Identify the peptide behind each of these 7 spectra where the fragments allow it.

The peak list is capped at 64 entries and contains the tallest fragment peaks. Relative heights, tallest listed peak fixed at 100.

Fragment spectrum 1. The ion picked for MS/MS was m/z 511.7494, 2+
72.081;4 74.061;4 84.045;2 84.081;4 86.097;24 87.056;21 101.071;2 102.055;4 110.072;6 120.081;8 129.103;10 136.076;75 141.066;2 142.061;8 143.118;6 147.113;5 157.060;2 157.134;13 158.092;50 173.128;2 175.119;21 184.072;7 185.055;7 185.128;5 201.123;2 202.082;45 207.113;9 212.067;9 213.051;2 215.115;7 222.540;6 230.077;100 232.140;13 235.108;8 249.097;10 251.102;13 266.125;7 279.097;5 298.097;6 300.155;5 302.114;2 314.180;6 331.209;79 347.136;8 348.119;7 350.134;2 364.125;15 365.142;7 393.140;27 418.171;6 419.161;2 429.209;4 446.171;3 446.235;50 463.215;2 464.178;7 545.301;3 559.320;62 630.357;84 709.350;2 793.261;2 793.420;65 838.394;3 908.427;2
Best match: [+57.0215]-GDYAIDVGR
How sure: moderate
Could also be: n/a
Fragment annotation: imm(V) (72.08), imm(L/I) (86.10), a1 (87.06), imm(Y) (136.08), internal AI-CO (157.13), y1-NH3 (158.09), y1 (175.12), internal AI (185.13), a2 (202.08), internal YA-CO (207.11), b2-H2O (212.07), y2-NH3 (215.12), b2 (230.08), y2 (232.14), internal YA (235.11), internal DY-CO (251.10), internal DY (279.10), internal AID (300.16), y3-NH3 (314.18), y3 (331.21), internal DYA (350.13), a3 (365.14), b3 (393.14), y4-NH3 (429.21), b4-H2O (446.17), y4 (446.24), internal DYAI (463.22), b4 (464.18), y5 (559.32), y6 (630.36), y7 (793.42)

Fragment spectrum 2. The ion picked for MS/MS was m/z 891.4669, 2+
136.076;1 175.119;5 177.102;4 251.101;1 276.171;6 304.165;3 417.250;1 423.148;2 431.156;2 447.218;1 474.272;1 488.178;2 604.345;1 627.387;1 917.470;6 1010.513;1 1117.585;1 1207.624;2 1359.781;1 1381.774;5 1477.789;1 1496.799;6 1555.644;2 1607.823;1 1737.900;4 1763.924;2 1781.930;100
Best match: AVDDYIETLIPLLER + a sodium ion in place of a proton (+21.982 Da) (site open)
How sure: low
Could also be: n/a
Fragment annotation: imm(Y) (136.08), y1 (175.12), y2 (304.17), y3 (417.25), b4 (423.15), y5 (627.39), y11 (1359.78), y12 (1496.80), b14 (1607.82), p (1781.93)

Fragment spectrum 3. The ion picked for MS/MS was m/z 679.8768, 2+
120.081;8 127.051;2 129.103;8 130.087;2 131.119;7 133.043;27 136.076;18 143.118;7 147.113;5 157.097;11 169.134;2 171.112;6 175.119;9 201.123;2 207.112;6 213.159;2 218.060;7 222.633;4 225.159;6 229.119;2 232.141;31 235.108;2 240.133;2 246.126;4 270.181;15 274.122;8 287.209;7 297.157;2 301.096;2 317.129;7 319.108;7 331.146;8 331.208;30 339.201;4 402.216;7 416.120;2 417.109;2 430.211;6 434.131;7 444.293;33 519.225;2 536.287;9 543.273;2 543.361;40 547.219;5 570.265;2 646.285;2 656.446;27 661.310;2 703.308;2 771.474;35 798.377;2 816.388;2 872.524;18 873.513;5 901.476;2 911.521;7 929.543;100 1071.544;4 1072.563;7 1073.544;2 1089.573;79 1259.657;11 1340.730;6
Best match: VGLC[+57.0215]GTDIVIVGR
How sure: very high
Could also be: n/a
Elemental formula: C58H103N17O18S | Calculated mass: 1357.7388 Da | Precursor mass error: +0.2 ppm | Order not fixed by the main ion series: V1-G2
Fragment annotation: a2 (129.10), imm(C(cam)) (133.04), internal GL-CO (143.12), b2 (157.10), internal GL (171.11), y1 (175.12), internal DI-CO (201.12), internal IV (213.16), internal C[+57.0215]G (218.06), internal DI (229.12), y2 (232.14), internal LC[+57.0215]-CO (246.13), b3 (270.18), internal LC[+57.0215] (274.12), internal C[+57.0215]GT-H2O (301.10), internal C[+57.0215]GT (319.11), internal GLC[+57.0215] (331.15), y3 (331.21), a4 (402.22), b4 (430.21), internal C[+57.0215]GTD (434.13), y4 (444.29), y10-H2O²⁺ (536.29), y5 (543.36), b6-H2O (570.27), y6 (656.45), b7 (703.31), y7 (771.47), b8-H2O (798.38), b8 (816.39), y8 (872.52), y9 (929.54), y10 (1089.57)

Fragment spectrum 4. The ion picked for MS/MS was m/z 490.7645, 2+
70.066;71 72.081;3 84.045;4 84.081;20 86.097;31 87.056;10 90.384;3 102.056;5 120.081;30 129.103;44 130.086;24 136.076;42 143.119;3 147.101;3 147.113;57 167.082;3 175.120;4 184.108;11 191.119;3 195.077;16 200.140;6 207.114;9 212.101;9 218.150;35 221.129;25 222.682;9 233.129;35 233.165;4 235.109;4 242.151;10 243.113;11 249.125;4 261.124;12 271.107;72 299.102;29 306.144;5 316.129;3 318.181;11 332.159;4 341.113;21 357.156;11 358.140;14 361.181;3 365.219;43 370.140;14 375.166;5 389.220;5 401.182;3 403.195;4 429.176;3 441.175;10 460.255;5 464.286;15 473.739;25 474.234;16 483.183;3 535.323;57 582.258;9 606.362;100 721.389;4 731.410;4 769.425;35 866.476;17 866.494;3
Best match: NPYAAVFAK
How sure: very high
Could also be: n/a
Elemental formula: C47H69N11O12 | Calculated mass: 979.5127 Da | Precursor mass error: +1.8 ppm | Order not fixed by the main ion series: none
Fragment annotation: imm(P) (70.07), imm(V) (72.08), imm(K-NH3) (84.08), a1 (87.06), imm(F) (120.08), y1-H2O (129.10), y1-NH3 (130.09), imm(Y) (136.08), y1 (147.11), a2 (184.11), b2-NH3 (195.08), y2-H2O (200.14), internal YA-CO (207.11), b2 (212.10), y2 (218.15), internal PY-CO (233.13), internal YA (235.11), internal AAV (242.15), internal PY (261.12), internal YAA (306.14), internal AVF (318.18), internal PYA (332.16), b3-H2O (357.16), b3-NH3 (358.14), y3 (365.22), b3 (375.17), internal AAVF (389.22), internal PYAA (403.20), b4-NH3 (429.18), y4 (464.29), y5 (535.32), y6 (606.36), y7 (769.43), y8 (866.48)

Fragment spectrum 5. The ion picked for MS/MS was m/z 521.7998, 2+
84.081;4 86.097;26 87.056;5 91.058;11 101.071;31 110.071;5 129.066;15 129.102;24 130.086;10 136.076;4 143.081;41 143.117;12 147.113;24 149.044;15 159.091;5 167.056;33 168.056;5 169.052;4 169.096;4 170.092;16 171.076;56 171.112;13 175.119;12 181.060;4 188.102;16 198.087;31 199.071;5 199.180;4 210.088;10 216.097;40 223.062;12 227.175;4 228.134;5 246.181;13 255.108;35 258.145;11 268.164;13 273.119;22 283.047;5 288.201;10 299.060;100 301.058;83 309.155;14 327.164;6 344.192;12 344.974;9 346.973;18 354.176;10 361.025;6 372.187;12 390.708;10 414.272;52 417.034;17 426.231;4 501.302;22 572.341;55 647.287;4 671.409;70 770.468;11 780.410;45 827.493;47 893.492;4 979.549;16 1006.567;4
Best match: [+57.0215]-GTGVVASPAVK
How sure: low
Could also be: n/a
Fragment annotation: imm(K-NH3) (84.08), a1 (87.06), y1-H2O (129.10), y1-NH3 (130.09), y1 (147.11), a2 (188.10), b2-H2O (198.09), b2 (216.10), y2 (246.18), b3-H2O (255.11), internal TGV (258.15), internal PAV (268.16), b3 (273.12), internal ASPA (327.16), a4 (344.19), b4-H2O (354.18), b4 (372.19), y4 (414.27), y5 (501.30), y6 (572.34), y7 (671.41), y8 (770.47), y9 (827.49)

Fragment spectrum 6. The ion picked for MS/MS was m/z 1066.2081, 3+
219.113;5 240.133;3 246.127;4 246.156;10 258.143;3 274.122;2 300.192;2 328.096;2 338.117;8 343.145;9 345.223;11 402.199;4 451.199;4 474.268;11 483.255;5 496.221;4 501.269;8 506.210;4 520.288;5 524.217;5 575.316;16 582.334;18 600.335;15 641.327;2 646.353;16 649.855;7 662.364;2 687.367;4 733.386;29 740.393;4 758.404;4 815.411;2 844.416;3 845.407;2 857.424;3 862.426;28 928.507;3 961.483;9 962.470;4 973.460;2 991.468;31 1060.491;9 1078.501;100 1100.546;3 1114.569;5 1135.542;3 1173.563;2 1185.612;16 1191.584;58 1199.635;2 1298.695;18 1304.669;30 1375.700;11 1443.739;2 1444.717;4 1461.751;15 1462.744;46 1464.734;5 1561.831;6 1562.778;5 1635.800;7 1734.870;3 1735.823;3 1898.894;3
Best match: unknown

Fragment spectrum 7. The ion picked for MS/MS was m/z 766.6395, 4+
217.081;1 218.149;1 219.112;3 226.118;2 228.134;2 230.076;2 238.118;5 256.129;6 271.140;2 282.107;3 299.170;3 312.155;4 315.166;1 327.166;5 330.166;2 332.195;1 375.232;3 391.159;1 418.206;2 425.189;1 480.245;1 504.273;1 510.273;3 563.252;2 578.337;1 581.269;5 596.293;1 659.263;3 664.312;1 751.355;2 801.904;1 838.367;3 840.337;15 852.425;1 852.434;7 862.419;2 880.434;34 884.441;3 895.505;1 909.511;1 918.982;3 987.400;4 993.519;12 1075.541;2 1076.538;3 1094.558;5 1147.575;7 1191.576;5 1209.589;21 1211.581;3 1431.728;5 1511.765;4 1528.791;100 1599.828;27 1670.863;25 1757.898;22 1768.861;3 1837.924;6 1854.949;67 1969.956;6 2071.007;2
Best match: N[+0.9840]GGITHWILTDPSAAPGARPVLSSC[+57.0215]ESIR
How sure: high
Could also be: n/a
Elemental formula: C132H211N39O43S | Calculated mass: 3062.5244 Da | Precursor mass error: +1.5 ppm | Order not fixed by the main ion series: N1-G3, I4-H6, W7-I8, G17-R19, P20-L22, S27-R29
Fragment annotation: internal TD (217.08), internal APG (226.12), internal GGI (228.13), b3 (230.08), internal PSA-H2O (238.12), internal PSA (256.13), internal LTD-H2O (312.16), internal PSAA (327.17), internal LTD (330.17), y3 (375.23), internal THW (425.19), y4 (504.27), y14³⁺ (510.27), b6-H2O (563.25), internal PGARPV (578.34), b6 (581.27), b11-H2O²⁺ (596.29), y5 (664.31), y7 (838.37), a8 (852.43), b8-H2O (862.42), b8 (880.43), y18-H2O²⁺ (918.98), b9 (993.52), b10-H2O (1076.54), b10 (1094.56), y10 (1147.58), b11-H2O (1191.58), b11 (1209.59), y13 (1431.73), y14-NH3 (1511.77), y14 (1528.79), y15 (1599.83), y16 (1670.86), y17 (1757.90), y18-NH3 (1837.92), y18 (1854.95), y19 (1969.96), y20 (2071.01)

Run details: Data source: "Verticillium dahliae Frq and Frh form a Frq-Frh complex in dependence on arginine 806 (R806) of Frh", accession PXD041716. The analysed material came from Verticillium dahliae JR2. Proteolysis was carried out with trypsin. The instrument in this experiment was Q Exactive HF. Charge deconvolution was applied to those fragments whose charge was readable.